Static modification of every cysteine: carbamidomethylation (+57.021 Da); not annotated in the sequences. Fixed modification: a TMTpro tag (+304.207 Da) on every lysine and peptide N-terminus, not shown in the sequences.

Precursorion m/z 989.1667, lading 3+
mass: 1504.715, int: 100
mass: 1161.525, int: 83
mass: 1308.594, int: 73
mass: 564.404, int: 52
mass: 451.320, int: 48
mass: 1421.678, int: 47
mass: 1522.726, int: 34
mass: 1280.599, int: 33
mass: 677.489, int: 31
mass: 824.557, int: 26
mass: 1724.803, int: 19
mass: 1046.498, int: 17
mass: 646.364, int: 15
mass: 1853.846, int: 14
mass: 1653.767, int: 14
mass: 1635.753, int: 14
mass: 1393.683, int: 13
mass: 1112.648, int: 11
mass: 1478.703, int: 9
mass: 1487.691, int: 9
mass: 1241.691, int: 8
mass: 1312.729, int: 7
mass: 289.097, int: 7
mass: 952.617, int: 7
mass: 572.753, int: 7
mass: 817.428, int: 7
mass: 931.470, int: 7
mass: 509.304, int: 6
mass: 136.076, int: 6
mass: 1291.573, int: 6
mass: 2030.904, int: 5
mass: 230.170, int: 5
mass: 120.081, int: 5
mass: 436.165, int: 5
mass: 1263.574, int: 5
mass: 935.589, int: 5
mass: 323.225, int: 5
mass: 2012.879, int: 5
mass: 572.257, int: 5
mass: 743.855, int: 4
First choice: GFHGNNDDFLTMAECQFIIK, 99%
Modified residues: only the fixed ones; Backbone bonds with an ion: 17 of 19; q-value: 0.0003
Ion assignments: 1504.715 [b11-H2O], 1161.525 [b8], 1308.594 [b9], 564.404 [y2], 451.320 [y1], 1421.678 [b10], 1522.726 [b11], 1280.599 [a9], 677.489 [y3], 824.557 [y4], 1724.803 [b13], 1046.498 [b7], 646.364 [b3], 1853.846 [b14], 1653.767 [b12], 1635.753 [b12-H2O], 1393.683 [a10], 1112.648 [y6], 1241.691 [y7], 1312.729 [y8], 289.097 [internal-CQ], 952.617 [y5], 572.753 [b8-NH3 2+], 817.428 [b5], 931.470 [b6], 509.304 [b2], 1291.573 [b9-NH3], 120.081 [imm. F], 436.165 [internal-CQF], 935.589 [y5-NH3], 572.257 [b8-H2O 2+]

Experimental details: Sample origin: Rattus norvegicus. Sample details: material: hippocampus; time: young adult (8 weeks old at start); tmt mix: ethanol gavage and water gavage rats; fraction: 4. Proteolytic enzyme: trypsin. The mass spectrometer was Q Exactive HF.